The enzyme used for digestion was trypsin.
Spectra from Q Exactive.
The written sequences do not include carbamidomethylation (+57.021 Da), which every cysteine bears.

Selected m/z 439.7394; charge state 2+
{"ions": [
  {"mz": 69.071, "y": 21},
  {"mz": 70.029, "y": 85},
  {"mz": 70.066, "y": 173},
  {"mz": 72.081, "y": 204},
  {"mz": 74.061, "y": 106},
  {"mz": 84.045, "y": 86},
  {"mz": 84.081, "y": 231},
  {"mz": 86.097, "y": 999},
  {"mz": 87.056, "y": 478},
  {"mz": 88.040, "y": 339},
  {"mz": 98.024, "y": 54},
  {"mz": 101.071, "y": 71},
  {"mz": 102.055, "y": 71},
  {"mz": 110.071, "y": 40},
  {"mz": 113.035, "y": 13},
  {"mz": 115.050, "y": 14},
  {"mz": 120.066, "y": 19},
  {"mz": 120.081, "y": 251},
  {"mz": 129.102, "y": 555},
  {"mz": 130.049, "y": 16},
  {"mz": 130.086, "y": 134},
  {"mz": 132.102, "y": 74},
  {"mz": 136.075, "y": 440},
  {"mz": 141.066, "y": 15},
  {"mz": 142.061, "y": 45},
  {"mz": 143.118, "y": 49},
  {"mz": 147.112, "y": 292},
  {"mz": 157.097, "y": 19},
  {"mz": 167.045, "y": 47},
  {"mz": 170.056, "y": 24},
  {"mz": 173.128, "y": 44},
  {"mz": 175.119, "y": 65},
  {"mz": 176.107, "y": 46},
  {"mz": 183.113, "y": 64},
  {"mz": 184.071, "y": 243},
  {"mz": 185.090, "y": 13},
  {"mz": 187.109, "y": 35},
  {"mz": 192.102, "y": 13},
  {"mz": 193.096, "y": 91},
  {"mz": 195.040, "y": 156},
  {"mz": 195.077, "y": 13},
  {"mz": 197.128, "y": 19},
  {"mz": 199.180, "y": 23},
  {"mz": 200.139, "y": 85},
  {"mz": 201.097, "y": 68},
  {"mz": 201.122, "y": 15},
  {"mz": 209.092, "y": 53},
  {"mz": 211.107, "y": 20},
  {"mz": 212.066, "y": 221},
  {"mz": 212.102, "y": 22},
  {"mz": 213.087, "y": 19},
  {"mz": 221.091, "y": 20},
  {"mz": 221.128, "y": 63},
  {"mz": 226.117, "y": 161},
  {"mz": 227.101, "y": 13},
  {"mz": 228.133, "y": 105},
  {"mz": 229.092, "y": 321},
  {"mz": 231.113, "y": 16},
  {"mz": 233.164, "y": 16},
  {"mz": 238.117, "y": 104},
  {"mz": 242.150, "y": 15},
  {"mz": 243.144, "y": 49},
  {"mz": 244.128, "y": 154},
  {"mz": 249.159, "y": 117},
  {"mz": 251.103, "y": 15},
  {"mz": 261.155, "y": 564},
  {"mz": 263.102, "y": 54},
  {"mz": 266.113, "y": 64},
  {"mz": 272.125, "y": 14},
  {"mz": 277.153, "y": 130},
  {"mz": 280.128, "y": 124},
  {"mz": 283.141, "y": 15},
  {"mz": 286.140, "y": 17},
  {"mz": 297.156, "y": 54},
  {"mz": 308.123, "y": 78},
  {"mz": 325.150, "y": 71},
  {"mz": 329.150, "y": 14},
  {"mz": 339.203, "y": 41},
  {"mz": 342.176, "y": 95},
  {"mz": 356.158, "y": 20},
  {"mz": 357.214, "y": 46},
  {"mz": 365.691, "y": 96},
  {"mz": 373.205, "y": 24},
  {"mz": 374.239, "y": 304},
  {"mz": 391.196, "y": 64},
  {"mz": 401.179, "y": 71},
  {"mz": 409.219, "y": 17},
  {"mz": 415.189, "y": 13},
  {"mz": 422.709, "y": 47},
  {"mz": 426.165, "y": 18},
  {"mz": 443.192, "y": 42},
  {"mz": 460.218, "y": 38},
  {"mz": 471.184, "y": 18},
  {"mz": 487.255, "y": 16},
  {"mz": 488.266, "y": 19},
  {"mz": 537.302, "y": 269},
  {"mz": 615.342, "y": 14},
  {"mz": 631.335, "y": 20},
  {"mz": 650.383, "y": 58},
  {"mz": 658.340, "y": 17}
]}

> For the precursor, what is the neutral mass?
Taking the proton mass 1.00728 off the m/z and then multiplying by 2 gives 877.464 Da.

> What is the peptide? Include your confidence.
1) NNLYINK - 99%

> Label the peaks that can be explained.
{"immonium L/I": 86.097, "y2": 261.155, "y1-H2O": 129.102, "a1": 87.056, "immonium Y": 136.075, "b2": 229.092, "y3": 374.239, "y1": 147.112, "y4": 537.302, "immonium K-NH3": 84.081, "b2-NH3": 212.066, "y2-NH3": 244.128, "y1-NH3": 130.086, "LY internal": 277.153, "LY-CO internal": 249.159, "NL internal": 228.133, "b3": 342.176, "NL-CO internal": 200.139, "b3-NH3": 325.150, "a2": 201.097, "NLY internal": 391.196, "y5": 650.383, "y2-H2O": 243.144, "y3-NH3": 357.214}

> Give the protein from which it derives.
Succinate--CoA ligase [ADP/GDP-forming] subunit alpha, mitochondrial (suclg1, Q66I58), residues 26 to 32.

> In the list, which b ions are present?
b2 and b3.

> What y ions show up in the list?
y1, y2, y3, y4 and y5.